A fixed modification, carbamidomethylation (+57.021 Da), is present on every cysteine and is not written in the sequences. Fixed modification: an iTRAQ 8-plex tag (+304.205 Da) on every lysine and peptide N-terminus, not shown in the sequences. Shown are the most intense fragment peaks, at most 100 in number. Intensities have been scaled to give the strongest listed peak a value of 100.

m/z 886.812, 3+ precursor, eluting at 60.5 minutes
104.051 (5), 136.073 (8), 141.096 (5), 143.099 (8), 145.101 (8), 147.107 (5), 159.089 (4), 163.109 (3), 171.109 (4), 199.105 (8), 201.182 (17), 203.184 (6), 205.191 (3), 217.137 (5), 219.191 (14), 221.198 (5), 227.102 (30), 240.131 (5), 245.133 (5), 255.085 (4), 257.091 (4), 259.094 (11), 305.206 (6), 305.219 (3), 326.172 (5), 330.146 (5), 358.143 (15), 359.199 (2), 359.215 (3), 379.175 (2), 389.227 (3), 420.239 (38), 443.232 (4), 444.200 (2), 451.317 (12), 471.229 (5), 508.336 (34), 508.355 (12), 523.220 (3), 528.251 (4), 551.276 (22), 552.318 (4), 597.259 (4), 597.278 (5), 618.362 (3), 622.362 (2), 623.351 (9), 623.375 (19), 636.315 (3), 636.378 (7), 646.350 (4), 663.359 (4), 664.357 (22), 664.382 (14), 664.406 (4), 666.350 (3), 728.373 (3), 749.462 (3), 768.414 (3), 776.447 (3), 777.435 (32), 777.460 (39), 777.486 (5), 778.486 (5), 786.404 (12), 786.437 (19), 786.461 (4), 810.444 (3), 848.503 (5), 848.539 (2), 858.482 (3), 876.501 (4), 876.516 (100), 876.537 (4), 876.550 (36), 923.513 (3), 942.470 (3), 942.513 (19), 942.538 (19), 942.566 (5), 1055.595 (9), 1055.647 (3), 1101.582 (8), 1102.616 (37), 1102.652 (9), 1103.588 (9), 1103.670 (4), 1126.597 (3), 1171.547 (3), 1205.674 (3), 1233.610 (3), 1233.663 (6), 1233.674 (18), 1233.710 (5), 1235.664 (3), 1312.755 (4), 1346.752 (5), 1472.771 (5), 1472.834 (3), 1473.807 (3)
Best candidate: N[Deamidated]MIIVPEMIGSIIGVYN[Deamidated]GK
Confidence: 99%
Matched intensity: 53% | Backbone bonds with an ion: 14 of 18 | Order taken from the database: P6-E7, G10-I12, G14-V15
What each peak is: 104.05 -> Imm-M | 136.07 -> Imm-Y | 199.11 -> PE-CO internal | 217.14 -> MI-CO internal | 227.10 -> PE internal | 245.13 -> MI internal | 326.17 -> VPE internal | 358.14 -> PEM internal | 420.24 -> b1 | 451.32 -> y1 | 471.23 -> PEMI internal | 508.34 -> y2 | 528.25 -> PEMIG internal | 551.28 -> b2 | 623.38 -> y3 | 636.38 -> a3 | 646.35 -> b3-H2O | 664.36 -> b3 | 768.41 -> y4-H2O | 777.46 -> b4 | 786.44 -> y4 | 876.52 -> b5 | 942.51 -> y6 | 1055.60 -> y7 | 1102.62 -> b7 | 1233.66 -> b8 | 1312.76 -> y10 | 1346.75 -> b9 | 1472.77 -> b11-H2O

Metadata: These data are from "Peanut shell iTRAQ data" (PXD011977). In terms of species, the sample is from Arachis hypogaea. Recorded for this sample: run type: fraction series; material: shell; extract: high-pH reversed-phase peptide fraction; itraq channels: mixed treatment conditions. Digestion was done with trypsin. Analysis was carried out on TripleTOF 5600.